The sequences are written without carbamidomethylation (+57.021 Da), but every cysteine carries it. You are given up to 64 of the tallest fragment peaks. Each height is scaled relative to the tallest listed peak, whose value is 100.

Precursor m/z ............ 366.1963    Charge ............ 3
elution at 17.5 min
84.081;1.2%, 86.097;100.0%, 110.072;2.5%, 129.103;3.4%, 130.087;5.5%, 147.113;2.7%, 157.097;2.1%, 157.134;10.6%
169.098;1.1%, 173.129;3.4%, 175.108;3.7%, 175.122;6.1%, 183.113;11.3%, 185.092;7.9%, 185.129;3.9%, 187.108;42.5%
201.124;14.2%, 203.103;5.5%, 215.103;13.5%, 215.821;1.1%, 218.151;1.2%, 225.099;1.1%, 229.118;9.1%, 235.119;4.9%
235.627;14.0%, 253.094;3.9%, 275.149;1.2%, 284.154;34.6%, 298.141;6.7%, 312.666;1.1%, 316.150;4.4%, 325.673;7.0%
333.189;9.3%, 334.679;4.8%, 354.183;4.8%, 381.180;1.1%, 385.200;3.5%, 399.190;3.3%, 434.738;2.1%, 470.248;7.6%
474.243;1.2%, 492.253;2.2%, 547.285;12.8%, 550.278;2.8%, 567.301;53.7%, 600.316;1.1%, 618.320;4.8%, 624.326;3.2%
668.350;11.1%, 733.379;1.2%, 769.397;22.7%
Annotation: 175.122 [y1] | 333.189 [y3] | 470.248 [y4] | 235.627 [y4++] | 567.301 [y5] | 284.154 [y5++] | 668.350 [y6] | 334.679 [y6++] | 769.397 [y7] | 385.200 [y7++] | 434.738 [y8++] | 492.253 [y9++] | 229.118 [b2] | 550.278 [y5-NH3] | 275.149 [y5-H2O++] | 325.673 [y6-H2O++] | 201.124 [a2] | 175.108 [int TT-CO] | 185.092 [int TT-H2O] | 187.108 [int DV-CO] | 203.103 [int TT] | 215.103 [int DV] | 225.099 [int HS] | 235.119 [int PH] | 298.141 [int DVT-H2O] | 316.150 [int DVT] | 86.097 [imm(L/I)] | 110.072 [imm(H)]
Putative peptide: IDVTTPHSAR
Match probability: 0.99
PTMs: none; Calculated monoisotopic mass: 1095.5673 Da; Precursor error: -0.2 ppm; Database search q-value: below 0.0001; Species: Frankia alni

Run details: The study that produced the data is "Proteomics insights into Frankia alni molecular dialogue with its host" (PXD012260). Source species: Frankia alni ACN14a. Experimental condition: strain: ACN14a. The proteins underwent trypsin digestion. Spectra were acquired on Q Exactive.